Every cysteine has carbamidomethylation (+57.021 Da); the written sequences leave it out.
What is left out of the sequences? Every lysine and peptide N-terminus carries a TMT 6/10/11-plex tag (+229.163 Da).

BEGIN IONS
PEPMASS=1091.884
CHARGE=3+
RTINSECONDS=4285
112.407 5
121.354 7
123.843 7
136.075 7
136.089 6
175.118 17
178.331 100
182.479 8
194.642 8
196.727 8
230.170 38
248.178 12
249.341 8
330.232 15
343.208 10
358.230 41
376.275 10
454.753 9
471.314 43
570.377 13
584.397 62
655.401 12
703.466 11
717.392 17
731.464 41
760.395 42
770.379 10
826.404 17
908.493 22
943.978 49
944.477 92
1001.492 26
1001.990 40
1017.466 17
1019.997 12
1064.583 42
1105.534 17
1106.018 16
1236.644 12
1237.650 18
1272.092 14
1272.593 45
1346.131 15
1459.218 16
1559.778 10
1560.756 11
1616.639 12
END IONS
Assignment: QLLFPAEEDN(deam)GAGPPRDGDGVPGGGPLSPAR
Match confidence: 40%
Marked peaks: 944.477 is y21²⁺+i, 584.397 is b3, 943.978 is y21²⁺, 471.314 is b2, 1064.583 is y12, 358.230 is b1, 731.464 is b4, 1001.990 is y22²⁺+i, 230.170 is tag ion, 1001.492 is y22²⁺, 908.493 is y10, 1237.650 is y14+i, 175.118 is y1, 1105.534 is b19²⁺, 330.232 is a1, 1272.092 is y27²⁺, 1236.644 is y14, 703.466 is a4, 343.208 is y3, 454.753 is y10²⁺

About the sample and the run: The sample was taken from Homo sapiens. Sample details: material: cultured cells. Peptides were produced with trypsin as the protease. Spectra from Orbitrap Fusion Lumos, fragmentation method HCD.